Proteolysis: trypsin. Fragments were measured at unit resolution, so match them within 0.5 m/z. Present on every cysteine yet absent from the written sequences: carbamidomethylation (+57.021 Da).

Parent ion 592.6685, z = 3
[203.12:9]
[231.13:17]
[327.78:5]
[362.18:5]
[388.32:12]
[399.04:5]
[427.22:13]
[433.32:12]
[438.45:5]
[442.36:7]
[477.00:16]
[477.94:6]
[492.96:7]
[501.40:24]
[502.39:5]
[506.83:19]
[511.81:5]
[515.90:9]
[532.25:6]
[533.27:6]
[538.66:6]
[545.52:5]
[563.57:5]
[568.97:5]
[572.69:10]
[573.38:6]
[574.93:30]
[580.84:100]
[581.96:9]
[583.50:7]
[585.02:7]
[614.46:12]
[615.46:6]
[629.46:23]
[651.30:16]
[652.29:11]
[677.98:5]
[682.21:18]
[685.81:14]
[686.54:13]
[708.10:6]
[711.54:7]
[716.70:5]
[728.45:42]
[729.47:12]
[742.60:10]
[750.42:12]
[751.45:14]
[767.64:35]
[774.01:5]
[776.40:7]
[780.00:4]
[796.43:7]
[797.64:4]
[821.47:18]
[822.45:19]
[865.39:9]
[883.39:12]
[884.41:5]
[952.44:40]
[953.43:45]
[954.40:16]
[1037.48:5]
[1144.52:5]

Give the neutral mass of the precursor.
1774.984 Da, obtained as 3 × (m/z − 1.00728).

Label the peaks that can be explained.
{"y3+ +IQK": 388.32, "y4+ +L": 501.40, "y5+ +I": 614.46, "y6+ +N": 728.45, "y7++ +F": 438.45, "y13++": 767.64, "b13++": 751.45, "y6-NH3+": 711.54, "b7-H2O+": 796.43, "b8-H2O+": 883.39, "b9-H2O++": 515.90, "b10-H2O+": 1144.52, "b11-H2O++": 629.46, "b12-H2O++": 685.81, "b13-H2O++": 742.60, "y4+ isotope": 502.39, "y6+ isotope": 729.47, "b8-H2O+ isotope": 884.41}

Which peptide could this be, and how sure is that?
EITDKINSFNILIQK (0.99)

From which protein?
Y+L amino acid transporter 2 (A0A8W8L4H5), residues 455 to 469 (not unique: other genes encoding it, 7).

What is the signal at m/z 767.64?
The ion at m/z 767.64 is y13++, corresponding to the last 13 residues (TDKINSFNILIQK), charge 2+.

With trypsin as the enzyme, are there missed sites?
1, after K5.

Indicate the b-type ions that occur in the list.
b13.